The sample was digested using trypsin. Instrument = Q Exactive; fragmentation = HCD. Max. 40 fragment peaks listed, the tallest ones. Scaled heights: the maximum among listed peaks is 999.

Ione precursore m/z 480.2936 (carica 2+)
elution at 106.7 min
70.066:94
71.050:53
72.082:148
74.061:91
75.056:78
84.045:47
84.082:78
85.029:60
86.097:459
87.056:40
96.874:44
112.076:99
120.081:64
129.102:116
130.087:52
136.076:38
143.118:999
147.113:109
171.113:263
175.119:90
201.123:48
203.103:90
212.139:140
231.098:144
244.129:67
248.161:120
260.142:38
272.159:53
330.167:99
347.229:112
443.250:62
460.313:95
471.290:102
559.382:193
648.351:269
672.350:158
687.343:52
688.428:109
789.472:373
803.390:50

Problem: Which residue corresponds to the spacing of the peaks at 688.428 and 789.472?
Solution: The step is 101.044; threonine (T) has residue mass 101.048 and matches it.

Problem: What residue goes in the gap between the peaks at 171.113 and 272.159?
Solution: A difference of 101.046 is observed; it matches threonine (T), residue mass 101.048.

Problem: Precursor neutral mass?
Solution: Neutral mass: 958.573 Da; formula: (m/z − 1.00728) × 2.

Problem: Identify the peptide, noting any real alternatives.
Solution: GITEVIVTK 99%

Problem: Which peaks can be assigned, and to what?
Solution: y1 +K 147.113, y2 +T 248.161, y3 +V 347.229, y4 +I 460.313, y5 +V 559.382, y6 +E 688.428, y7 +T 789.472, b2 +GI 171.113, b3 +T 272.159, y1-H2O 129.102, y1-NH3 130.087, a2 143.118, p-H2O²⁺ 471.290, internal-VT 201.123, internal-TE-CO 203.103, internal-TE 231.098, internal-TEV 330.167, internal-ITEV 443.250, imm. V 72.082, imm. T 74.061, imm. E-H2O 84.045, imm. K-NH3 84.082, imm. L/I 86.097